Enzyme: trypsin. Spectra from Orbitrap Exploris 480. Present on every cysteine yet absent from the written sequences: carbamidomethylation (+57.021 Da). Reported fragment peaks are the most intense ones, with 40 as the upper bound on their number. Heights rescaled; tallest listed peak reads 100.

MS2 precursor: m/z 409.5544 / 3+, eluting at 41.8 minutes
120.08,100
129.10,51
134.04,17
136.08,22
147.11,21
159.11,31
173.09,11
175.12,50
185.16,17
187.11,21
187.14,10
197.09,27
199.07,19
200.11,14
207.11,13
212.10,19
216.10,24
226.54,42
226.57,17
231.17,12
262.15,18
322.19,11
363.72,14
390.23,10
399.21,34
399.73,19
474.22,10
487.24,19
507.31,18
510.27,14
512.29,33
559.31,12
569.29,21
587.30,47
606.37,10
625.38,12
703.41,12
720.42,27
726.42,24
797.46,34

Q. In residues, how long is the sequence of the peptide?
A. Residue count: 11.

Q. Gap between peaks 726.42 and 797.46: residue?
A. A gap of 71.04 fits alanine (A), residue mass 71.04.

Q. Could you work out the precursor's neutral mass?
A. It is 1225.641 Da, since (m/z − 1.00728) × 3 gives that value.

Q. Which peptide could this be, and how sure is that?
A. NESVATLLHSR, probability 99%

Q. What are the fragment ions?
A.
175.12,y1
200.11,y3^2
216.10,a2
262.15,y2
363.72,y6^2
390.23,y7-H2O^2
399.21,y3
512.29,y4
625.38,y5
726.42,y6
797.46,y7

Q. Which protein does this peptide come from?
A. Pentulose/hexulose kinase (Ferpe_0137, H9U9U9), residues 119 to 129.

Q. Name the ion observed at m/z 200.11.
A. m/z 200.11, ion y3^2, the last 3 residues (HSR), charge 2+.

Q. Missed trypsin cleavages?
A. It has none.

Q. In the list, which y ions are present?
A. y1, y2, y3, y4, y5, y6 and y7.